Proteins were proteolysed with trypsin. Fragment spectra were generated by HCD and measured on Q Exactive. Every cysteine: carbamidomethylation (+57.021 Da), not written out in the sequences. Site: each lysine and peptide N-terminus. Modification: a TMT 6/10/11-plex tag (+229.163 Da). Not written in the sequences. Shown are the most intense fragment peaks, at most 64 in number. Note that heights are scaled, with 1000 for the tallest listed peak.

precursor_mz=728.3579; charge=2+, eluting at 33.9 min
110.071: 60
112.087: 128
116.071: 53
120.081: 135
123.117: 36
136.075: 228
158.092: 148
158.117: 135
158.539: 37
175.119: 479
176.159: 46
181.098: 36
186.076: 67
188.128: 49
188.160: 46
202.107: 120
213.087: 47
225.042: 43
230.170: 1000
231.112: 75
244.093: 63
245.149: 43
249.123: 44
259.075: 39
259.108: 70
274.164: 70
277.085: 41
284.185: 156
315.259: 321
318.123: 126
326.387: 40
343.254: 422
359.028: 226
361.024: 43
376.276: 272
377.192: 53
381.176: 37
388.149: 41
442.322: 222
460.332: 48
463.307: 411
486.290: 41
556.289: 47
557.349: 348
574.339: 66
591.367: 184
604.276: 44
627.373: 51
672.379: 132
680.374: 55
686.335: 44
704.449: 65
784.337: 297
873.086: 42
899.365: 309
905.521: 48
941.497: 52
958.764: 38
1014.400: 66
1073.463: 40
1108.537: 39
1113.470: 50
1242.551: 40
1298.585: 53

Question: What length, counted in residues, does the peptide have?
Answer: 10 residues long.

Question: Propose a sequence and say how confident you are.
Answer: IVN[Deamidated]DNATYCR
Conf.: confident
Lower-ranked matches: none

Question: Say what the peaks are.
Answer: 112.087 is immonium R-NH3, 136.075 is immonium Y, 158.092 is y1-NH3, 175.119 is y1, 230.170 is intact tag, 315.259 is a1, 318.123 is y2-NH3, 343.254 is b1, 442.322 is b2, 557.349 is b3, 672.379 is b4, 784.337 is y6, 899.365 is y7, 1014.400 is y8, 1113.470 is y9

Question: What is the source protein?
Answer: Nucleolar protein 56 (Nop56, Q9D6Z1), residues 203 to 212.

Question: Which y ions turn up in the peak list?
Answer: y1, y6, y7, y8 and y9.

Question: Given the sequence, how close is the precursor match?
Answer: m/z (calc) = 728.3586; error = -1.0 ppm.